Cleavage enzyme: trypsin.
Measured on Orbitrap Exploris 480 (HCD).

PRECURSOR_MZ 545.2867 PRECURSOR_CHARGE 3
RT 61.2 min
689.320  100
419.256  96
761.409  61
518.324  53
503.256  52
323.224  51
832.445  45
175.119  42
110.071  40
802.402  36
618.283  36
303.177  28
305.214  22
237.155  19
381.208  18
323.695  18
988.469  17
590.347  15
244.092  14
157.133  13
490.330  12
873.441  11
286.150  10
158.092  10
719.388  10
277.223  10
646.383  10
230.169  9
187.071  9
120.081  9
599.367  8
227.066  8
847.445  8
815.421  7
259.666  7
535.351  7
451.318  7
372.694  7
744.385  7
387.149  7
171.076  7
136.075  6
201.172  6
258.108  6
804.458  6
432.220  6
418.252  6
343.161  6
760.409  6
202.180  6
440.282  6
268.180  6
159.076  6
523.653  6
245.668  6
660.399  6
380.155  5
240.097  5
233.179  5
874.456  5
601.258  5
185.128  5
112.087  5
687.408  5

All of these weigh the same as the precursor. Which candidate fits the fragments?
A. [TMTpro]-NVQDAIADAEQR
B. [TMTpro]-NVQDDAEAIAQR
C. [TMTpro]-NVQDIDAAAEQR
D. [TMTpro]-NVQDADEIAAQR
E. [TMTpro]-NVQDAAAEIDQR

A.

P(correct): 99%
Marked peaks: 175.119: y1 | 303.177: y2 | 432.220: y3 | 503.256: y4 | 618.283: y5 | 689.320: y6 | 802.402: y7 | 873.441: y8 | 988.469: y9 | 419.256: b1 | 518.324: b2 | 646.383: b3 | 761.409: b4 | 832.445: b5 | 158.092: y1-NH3 | 286.150: y2-NH3 | 601.258: y5-NH3 | 744.385: b4-NH3 | 815.421: b5-NH3 | 490.330: a2 | 157.133: int AI-CO | 159.076: int DA-CO | 185.128: int AI | 187.071: int DA | 240.097: int EQ-H2O | 244.092: int QD | 258.108: int EQ | 343.161: int VQD | 387.149: int ADAE | 112.087: R-NH3 immonium | 305.214: tag ion